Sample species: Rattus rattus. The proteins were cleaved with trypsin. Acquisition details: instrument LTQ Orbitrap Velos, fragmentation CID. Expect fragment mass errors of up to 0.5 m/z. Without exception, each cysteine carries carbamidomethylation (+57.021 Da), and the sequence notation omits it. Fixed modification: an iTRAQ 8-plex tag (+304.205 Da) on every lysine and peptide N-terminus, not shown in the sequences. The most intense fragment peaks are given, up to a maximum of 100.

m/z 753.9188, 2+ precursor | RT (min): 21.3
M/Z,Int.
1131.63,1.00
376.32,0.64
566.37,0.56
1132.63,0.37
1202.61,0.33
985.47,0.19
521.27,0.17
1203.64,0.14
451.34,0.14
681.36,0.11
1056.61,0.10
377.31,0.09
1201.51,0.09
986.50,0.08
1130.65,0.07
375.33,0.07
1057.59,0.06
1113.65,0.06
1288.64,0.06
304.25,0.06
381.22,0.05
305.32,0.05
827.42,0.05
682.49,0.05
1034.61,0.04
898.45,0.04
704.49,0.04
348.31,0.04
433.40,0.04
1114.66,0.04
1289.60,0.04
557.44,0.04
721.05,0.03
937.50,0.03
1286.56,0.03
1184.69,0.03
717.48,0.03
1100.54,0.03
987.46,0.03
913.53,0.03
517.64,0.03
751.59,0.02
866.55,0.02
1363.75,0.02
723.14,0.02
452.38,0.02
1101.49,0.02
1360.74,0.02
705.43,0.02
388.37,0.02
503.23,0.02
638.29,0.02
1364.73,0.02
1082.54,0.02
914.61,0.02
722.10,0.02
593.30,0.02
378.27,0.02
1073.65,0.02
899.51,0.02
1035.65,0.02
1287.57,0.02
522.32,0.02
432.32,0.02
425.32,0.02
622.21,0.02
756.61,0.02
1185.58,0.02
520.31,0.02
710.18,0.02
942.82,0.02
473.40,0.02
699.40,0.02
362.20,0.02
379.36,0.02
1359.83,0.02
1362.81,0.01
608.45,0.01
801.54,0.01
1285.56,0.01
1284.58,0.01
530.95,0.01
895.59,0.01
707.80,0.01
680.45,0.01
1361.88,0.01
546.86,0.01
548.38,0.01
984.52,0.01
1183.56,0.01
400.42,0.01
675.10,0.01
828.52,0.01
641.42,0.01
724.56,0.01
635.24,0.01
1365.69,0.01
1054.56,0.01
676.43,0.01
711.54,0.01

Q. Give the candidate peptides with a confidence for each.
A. APPADGQDK (confident)

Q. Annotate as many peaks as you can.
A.
1131.63	y8
376.32	b1
566.37	y2
1132.63	y8 isotope
451.34	y1
1056.61	b8
377.31	b1 isotope
1057.59	b8 isotope
1113.65	y8-H2O
1034.61	y7
348.31	a1
433.40	y1-H2O
937.50	y6
913.53	a7
751.59	y4
866.55	y5
452.38	y1 isotope
1035.65	y7 isotope

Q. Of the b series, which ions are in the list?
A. b1 and b8.

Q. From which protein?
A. Translin-associated protein X (Tsnax, Q9JHB5, Rattus norvegicus), residues 165 to 173.